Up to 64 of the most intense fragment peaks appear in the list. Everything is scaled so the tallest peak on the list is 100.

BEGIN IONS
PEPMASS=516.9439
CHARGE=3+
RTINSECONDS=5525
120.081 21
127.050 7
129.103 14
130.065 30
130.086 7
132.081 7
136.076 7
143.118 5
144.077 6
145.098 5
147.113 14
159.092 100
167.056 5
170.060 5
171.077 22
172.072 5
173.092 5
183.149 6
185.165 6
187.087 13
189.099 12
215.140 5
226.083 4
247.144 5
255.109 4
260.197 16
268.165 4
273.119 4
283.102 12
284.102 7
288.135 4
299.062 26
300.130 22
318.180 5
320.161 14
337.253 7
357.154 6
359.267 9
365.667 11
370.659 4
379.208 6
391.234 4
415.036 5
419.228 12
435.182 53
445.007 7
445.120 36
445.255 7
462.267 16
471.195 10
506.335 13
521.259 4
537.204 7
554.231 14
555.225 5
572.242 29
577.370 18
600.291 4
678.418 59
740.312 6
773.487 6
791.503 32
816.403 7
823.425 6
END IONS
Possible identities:
- (cam)-NQGNTWLTAFVLK (good, 90%)
Mods: carbamidomethylation on the N-terminus
Molecular formula: C71H109N19O20
Calculated mass: 1547.8096 Da
Matched intensity: 57%
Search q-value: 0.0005
Neutral mass: 1547.810 Da
Labelled peaks:
120.081: imm(F)
129.103: y1-H2O
130.086: y1-NH3
144.077: a1
145.098: TA-CO internal
147.113: y1
159.092: imm(W)
172.072: b1
173.092: TA internal
215.140: LT internal
247.144: FV internal
255.109: GNT-H2O internal
260.197: y2
273.119: GNT internal
283.102: b2-NH3
288.135: TW internal
300.130: b2
318.180: AFV internal
320.161: TAF internal
357.154: b3
359.267: y3
419.228: TAFV internal
471.195: b4
506.335: y4
554.231: b5-H2O
572.242: b5
577.370: y5
678.418: y6
740.312: b6-H2O
773.487: y7-H2O
791.503: y7

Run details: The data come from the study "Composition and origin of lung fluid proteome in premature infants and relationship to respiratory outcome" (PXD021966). Derived from Homo sapiens. Sample conditions: material: blood plasma; clinical group: intubated premature infant with lung injury. The digest was prepared with trypsin. The measurements used Q Exactive as the mass spectrometer and HCD for fragmentation.